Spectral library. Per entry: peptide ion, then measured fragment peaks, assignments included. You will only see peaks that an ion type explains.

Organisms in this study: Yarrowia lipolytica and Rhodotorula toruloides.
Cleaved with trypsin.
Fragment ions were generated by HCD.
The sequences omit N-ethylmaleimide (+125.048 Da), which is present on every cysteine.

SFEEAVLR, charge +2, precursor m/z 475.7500
120.080 19 F immonium
173.091 3 internal-EA-28
175.118 9 y1
201.086 2 internal-EA
207.112 100 a2
217.096 5 b2-18
235.107 22 b2
241.083 3 internal-EE-18
249.124 3 internal-FE-28
259.092 4 internal-EE
277.118 4 internal-FE
288.202 10 y2
346.136 3 b3-18
364.150 5 b3
387.271 8 y3
432.237 4 y7^2
458.308 20 y4
587.351 36 y5
698.384 12 y6-18
716.393 93 y6
Conf.: very high

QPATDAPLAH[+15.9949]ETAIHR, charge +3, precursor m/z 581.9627
110.072 2 H immonium
141.102 2 internal-PA-28
145.097 8 internal-AT-28
155.081 3 internal-AT-18
169.097 2 internal-PA
173.092 4 internal-AT
175.119 10 y1
208.108 4 b2-18
209.092 13 b2-17
217.082 3 internal-TD
270.109 6 internal-ATD-18
288.120 7 internal-ATD
312.179 13 y2
381.179 6 b4-17
425.264 9 y3
431.715 5 y7-17^2
435.237 4 internal-PLAH[+15.9949]
440.228 3 y7^2
475.746 13 y8^2
495.223 7 b5-18
496.207 7 b5-17
496.301 9 y4
532.288 6 y9^2
564.284 5 internal-PLAH[+15.9949]E
565.272 3 b11-18^2
566.260 20 b6-18
571.809 5 y10-18^2
575.963 100 precursor-18^3
584.272 3 b6
597.351 10 y5
607.325 5 y11-18^2
616.334 39 y11^2
664.840 4 y12-18^2
673.848 26 y12^2
715.368 4 y13-18^2
724.371 11 y13^2
726.390 7 y6
750.886 5 y14-18^2
759.891 12 y14^2
776.395 15 b8-18
847.435 3 b9-18
862.419 12 y7-17
879.449 8 y7
950.484 18 y8
1063.567 8 y9
1160.623 8 y10
Conf.: high

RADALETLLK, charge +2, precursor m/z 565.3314
129.102 25 y1-18
130.086 20 y1-17
147.112 51 y1
215.139 2 internal-TL
228.146 2 b2
242.186 6 y2-18
260.196 40 y2
328.671 3 b6^2
343.172 16 b3
370.190 18 b7-18^2
373.280 7 y3
379.195 14 b7^2
414.211 3 b4
426.731 16 b8-18^2
435.738 4 b8^2
474.328 13 y4
527.293 8 b5
556.325 15 precursor-18^2
556.819 18 precursor-17^2
628.340 3 a6
656.335 34 b6
729.388 5 a7
739.372 27 b7-18
757.382 58 b7
787.490 10 y7
842.471 23 a8
852.451 6 b8-18
870.466 100 b8
955.554 20 a9
966.525 3 b9-17
973.554 3 y9
983.549 75 b9
Conf.: very high